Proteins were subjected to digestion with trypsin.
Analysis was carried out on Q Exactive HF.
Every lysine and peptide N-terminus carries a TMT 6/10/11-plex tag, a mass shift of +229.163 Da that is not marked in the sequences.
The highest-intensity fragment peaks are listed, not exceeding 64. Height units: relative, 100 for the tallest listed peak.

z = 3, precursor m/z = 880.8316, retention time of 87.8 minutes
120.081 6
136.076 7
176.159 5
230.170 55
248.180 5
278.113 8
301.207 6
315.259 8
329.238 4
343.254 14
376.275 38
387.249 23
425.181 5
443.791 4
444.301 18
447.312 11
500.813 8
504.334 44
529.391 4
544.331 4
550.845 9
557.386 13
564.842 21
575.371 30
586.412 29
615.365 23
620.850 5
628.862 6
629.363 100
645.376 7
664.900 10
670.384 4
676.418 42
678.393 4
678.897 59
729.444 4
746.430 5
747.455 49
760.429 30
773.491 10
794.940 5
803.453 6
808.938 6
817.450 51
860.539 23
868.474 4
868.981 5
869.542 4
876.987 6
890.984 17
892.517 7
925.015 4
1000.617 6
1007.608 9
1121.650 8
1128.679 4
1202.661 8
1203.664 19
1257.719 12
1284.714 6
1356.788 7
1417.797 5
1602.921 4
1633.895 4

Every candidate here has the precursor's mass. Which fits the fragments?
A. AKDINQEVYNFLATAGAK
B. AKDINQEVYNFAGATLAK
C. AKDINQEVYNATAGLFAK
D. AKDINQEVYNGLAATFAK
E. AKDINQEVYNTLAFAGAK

The answer is AKDINQEVYNFLATAGAK, option A. Matched b and y fragment ions: 26 for A, 22 for B, 20 for C, 20 for D and 22 for E.

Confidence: secure
Ions assigned: 120.08 imm. F, 136.08 imm. Y, 230.17 cleaved tag, 278.11 internal YN, 301.21 b1, 376.28 y1, 387.25 b3^2, 425.18 internal YNF, 443.79 b4^2, 447.31 y2, 500.81 b5^2, 504.33 y3, 564.84 b6^2, 575.37 y4, 620.85 b7-NH3^2, 629.36 b7^2, 670.38 b8-NH3^2, 676.42 y5, 678.90 b8^2, 729.44 y6-H2O, 747.46 y6, 760.43 b9^2, 773.49 b3, 808.94 b10-NH3^2, 817.45 b10^2, 860.54 y7, 869.54 b4-NH3, 890.98 b11^2, 1000.62 b5, 1007.61 y8, 1121.65 y9, 1128.68 b6, 1257.72 b7, 1284.71 y10, 1356.79 b8, 1633.90 b10